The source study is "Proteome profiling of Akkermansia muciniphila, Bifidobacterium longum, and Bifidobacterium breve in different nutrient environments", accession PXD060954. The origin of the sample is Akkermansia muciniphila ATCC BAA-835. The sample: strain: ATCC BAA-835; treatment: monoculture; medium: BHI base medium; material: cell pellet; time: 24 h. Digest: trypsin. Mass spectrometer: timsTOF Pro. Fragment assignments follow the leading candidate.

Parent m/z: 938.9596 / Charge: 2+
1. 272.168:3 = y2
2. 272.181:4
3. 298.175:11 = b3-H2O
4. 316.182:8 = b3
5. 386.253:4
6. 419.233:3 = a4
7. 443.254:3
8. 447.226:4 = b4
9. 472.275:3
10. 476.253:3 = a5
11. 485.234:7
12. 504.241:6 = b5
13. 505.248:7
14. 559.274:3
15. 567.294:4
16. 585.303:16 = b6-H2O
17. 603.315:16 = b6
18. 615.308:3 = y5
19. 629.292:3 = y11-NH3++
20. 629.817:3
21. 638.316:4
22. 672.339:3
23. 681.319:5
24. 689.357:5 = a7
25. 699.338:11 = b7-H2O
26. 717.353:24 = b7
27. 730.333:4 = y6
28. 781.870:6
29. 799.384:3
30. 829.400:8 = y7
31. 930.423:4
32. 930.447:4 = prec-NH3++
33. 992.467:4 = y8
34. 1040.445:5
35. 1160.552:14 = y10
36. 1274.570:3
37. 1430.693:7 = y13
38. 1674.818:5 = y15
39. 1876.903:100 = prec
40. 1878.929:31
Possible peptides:
1. TTLMGVNPAYVN[Deamidated]DDLPR | very high, 99%
Precursor mass error: +0.5 ppm
Matched intensity: 72%
Bonds covered: 11 of 16
Measured neutral mass: 1875.905 Da